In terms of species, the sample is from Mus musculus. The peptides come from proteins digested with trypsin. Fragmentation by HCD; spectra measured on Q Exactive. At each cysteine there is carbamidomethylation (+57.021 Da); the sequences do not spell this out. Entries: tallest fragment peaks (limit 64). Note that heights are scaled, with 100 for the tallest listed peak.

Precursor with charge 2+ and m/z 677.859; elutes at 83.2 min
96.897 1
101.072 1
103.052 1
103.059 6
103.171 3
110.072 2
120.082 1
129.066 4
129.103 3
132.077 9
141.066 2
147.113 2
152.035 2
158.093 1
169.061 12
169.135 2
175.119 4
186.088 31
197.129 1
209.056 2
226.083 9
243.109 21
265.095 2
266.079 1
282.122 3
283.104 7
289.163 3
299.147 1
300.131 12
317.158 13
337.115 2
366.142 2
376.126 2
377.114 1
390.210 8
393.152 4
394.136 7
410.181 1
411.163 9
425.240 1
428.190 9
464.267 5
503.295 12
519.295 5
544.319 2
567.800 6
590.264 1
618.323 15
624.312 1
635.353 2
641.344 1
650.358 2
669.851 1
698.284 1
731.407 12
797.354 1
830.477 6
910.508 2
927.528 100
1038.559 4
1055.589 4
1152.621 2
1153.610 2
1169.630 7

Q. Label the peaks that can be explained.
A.
m/z 175.119: y1
m/z 289.163: y2
m/z 390.210: y3
m/z 503.295: y4
m/z 618.323: y5
m/z 731.407: y6
m/z 830.477: y7
m/z 927.528: y8
m/z 464.267: y8^2
m/z 1055.589: y9
m/z 1169.630: y10
m/z 186.088: b2
m/z 300.131: b3
m/z 428.190: b4
m/z 624.312: b6
m/z 910.508: y8-NH3
m/z 1038.559: y9-NH3
m/z 519.295: y9-H2O^2
m/z 169.061: b2-NH3
m/z 282.122: b3-H2O
m/z 283.104: b3-NH3
m/z 410.181: b4-H2O
m/z 411.163: b4-NH3
m/z 158.093: a2
m/z 169.135: int(PV-CO)
m/z 197.129: int(PV)
m/z 243.109: int(QN)
m/z 425.240: int(PVLN[+0.9840])
m/z 101.072: imm. Q

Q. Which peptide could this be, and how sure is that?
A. GQNQPVLN[+0.9840]ITNR - almost certain, 99%